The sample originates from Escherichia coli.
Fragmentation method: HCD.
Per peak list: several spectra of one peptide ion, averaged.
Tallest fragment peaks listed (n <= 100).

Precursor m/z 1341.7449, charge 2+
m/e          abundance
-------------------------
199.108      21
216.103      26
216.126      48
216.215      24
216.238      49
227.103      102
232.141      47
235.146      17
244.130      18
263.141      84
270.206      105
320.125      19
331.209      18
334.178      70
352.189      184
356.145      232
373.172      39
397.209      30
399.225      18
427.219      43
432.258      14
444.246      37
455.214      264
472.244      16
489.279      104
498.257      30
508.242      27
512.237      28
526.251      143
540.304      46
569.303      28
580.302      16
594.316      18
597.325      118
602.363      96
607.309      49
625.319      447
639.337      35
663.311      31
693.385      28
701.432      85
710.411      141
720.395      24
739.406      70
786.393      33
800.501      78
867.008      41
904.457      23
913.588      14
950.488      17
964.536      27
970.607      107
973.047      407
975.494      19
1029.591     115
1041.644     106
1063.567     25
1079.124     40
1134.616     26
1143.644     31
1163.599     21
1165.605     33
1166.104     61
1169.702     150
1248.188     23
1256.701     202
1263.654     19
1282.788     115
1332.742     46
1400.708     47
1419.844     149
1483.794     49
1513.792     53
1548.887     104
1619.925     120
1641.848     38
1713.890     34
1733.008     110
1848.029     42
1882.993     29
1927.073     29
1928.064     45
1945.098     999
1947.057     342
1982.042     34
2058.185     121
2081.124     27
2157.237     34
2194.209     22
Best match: GLPEEVIPDLAEHLQAGIVVLGTVGR
Assignment confidence: 0.99
Modified residues: none; Elemental formula: C120H200N32O37; Bonds covered: 22 of 25; Protein: Universal stress protein E (uspE, P0AAC0); Protein's organism: Escherichia coli; Order not shown by the fragments: G1-L2, P3-E4, G25-R26
Interpreted peaks: 232.141 is y2 | 331.209 is y3 | 432.258 is y4 | 489.279 is y5 | 602.363 is y6 | 701.432 is y7 | 800.501 is y8 | 913.588 is y9 | 970.607 is y10 | 1041.644 is y11 | 1169.702 is y12 | 1282.788 is y13 | 1419.844 is y14 | 1548.887 is y15 | 1619.925 is y16 | 1733.008 is y17 | 867.008 is y17 2+ | 1848.029 is y18 | 1945.098 is y19 | 973.047 is y19 2+ | 2058.185 is y20 | 1029.591 is y20 2+ | 2157.237 is y21 | 1079.124 is y21 2+ | 1143.644 is y22 2+ | 1256.701 is y24 2+ | 397.209 is b4 | 526.251 is b5 | 625.319 is b6 | 950.488 is b9 | 1063.567 is b10 | 1263.654 is b12 | 1400.708 is b13 | 1513.792 is b14 | 1641.848 is b15 | 1882.993 is b18 | 2081.124 is b20 | 2194.209 is b21 | 1927.073 is y19-H2O | 1928.064 is y19-NH3 | 964.536 is y19-NH3 2+ | 1248.188 is y24-NH3 2+ | 508.242 is b5-H2O | 607.309 is b6-H2O | 720.395 is b7-H2O | 498.257 is a5 | 597.325 is a6 | 1332.742 is p-H2O 2+ | 199.108 is int. PE-CO | 227.103 is int. PE | 356.145 is int. PEE | 455.214 is int. PEEV | 663.311 is int. PDLAEH